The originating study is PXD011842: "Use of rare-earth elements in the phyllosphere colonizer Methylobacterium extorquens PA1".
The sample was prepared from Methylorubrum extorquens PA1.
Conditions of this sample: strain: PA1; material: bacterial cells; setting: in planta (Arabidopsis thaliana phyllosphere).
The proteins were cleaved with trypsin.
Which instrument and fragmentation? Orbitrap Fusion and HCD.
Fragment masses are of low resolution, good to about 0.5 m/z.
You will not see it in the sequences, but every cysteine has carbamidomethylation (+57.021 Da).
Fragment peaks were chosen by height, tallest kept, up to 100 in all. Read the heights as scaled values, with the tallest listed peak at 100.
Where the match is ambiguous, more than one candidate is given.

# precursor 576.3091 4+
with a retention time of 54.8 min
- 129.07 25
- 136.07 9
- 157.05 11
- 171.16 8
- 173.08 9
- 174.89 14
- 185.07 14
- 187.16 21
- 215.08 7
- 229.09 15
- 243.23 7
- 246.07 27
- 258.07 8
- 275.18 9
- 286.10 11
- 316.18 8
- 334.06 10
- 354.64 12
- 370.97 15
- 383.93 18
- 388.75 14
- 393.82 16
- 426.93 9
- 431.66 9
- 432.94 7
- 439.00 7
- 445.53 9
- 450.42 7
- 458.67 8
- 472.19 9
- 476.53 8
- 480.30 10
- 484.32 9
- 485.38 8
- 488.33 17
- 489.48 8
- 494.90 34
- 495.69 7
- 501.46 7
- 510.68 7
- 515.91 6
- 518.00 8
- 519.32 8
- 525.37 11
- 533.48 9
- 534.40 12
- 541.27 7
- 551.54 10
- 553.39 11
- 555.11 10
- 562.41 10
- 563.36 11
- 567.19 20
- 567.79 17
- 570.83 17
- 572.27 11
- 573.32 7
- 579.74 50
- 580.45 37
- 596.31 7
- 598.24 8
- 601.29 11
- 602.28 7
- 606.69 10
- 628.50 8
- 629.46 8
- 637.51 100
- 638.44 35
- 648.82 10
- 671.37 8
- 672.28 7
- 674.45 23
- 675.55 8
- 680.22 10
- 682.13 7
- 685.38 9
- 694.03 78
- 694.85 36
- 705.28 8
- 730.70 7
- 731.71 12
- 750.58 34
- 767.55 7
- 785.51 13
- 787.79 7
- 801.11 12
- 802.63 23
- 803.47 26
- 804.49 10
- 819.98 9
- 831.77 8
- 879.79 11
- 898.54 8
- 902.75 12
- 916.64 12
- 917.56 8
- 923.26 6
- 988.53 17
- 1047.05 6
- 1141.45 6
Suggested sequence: IEKETTTIIDGLGEKADIEAR
Conf.: confident, 99%
Theoretical neutral mass: 2301.2064 Da | Backbone bonds with an ion: 12 of 20 | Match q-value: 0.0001 | Order taken from the database: I1-E2, K3-T6, G13-E14, A16-D17, I18-E19, A20-R21
Matched peaks:
157.05 y1-H2O
215.08 a2
243.23 b2
246.07 y2
488.33 y4
494.90 y9++ or y14-H2O+++
551.54 y10++
579.74 y11++
601.29 b5 or b11++
637.51 y12++
674.45 y6
675.55 y6 iso1
694.03 y13++
750.58 y14++
785.51 b7-H2O or y7-NH3
801.11 y15++
802.63 y7
803.47 b7
804.49 b7 iso1
898.54 b8-H2O
916.64 b8
917.56 b8 iso1
988.53 y9